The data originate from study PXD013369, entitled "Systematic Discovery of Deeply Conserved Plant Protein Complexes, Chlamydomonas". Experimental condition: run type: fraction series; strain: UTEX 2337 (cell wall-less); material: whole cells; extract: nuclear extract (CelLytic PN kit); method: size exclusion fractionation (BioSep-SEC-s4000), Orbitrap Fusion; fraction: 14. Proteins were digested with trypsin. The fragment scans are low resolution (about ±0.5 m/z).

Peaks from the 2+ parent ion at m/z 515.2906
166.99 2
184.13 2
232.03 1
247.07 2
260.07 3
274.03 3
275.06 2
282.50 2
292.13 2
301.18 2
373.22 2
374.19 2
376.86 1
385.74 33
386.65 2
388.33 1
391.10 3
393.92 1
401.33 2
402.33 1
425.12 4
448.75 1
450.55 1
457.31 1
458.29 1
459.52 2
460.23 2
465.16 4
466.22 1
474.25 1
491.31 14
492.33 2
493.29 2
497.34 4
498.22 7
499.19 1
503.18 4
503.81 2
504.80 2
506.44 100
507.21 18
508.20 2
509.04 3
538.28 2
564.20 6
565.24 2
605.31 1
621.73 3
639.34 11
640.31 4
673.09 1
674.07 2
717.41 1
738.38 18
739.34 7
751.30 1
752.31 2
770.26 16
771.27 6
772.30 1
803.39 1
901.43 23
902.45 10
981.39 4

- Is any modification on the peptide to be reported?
  No.

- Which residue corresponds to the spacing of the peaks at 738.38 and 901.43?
  Observed difference: 163.05. Matching residue: tyrosine (Y). Residue mass: 163.06.

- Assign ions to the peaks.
  * 506.44 = p-H2O²⁺
* 901.43 = y7
* 738.38 = y6
* 639.34 = y5
* 902.45 = y7 13C
* 739.34 = y6 13C
* 640.31 = y5 13C
* 425.12 = y3
* 274.03 = b2-H2O
* 391.10 = b3

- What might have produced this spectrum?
  KYVTIYSR (prob. 0.99)

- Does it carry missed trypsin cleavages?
  missed=1; after K1.

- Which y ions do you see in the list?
  y3, y5, y6 and y7.